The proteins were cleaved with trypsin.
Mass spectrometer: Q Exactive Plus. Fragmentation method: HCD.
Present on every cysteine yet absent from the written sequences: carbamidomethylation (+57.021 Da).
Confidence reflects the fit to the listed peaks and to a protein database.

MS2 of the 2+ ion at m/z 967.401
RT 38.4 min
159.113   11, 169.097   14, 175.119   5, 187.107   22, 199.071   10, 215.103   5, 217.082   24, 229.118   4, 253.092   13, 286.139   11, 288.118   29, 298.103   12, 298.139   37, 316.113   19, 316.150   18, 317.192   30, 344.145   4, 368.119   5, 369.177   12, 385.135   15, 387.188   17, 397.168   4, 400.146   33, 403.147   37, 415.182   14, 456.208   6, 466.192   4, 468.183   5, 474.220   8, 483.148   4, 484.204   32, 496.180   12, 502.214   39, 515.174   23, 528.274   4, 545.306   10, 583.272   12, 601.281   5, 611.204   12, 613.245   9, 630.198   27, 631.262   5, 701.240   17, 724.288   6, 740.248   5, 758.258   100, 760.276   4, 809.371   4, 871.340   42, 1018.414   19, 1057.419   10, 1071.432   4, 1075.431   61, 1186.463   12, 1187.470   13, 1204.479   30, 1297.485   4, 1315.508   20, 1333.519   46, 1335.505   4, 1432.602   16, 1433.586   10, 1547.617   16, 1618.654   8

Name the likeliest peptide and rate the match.
VSEADVEEGFIGADDHDE, 0.99

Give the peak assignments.
159.113,a2
169.097,b2-18
187.107,b2
199.071,int(SE-18)
215.103,int(DV)
217.082,int(SE)
229.118,int(VE)
253.092,int(DH)
286.139,int(ADV)
288.118,int(SEA)
298.103,int(EAD-18)
298.139,b3-18
316.113,int(EAD)
316.150,b3
344.145,int(DVE)
368.119,int(DDH)
369.177,b4-18
387.188,b4
400.146,y3
403.147,int(SEAD)
415.182,int(EADV)
474.220,a5
483.148,int(DDHD)
484.204,b5-18
502.214,b5
515.174,y4
583.272,b6-18
601.281,b6
630.198,y5
701.240,y6
740.248,y7-18
758.258,y7
871.340,y8
1018.414,y9
1057.419,y10-18
1075.431,y10
1186.463,y11-18
1187.470,y11-18 13C
1204.479,y11
1315.508,y12-18
1333.519,y12
1432.602,y13
1547.617,y14
1618.654,y15

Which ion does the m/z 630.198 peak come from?
Peak at m/z 630.198, assigned y5: the last 5 residues (DDHDE), charge 1+.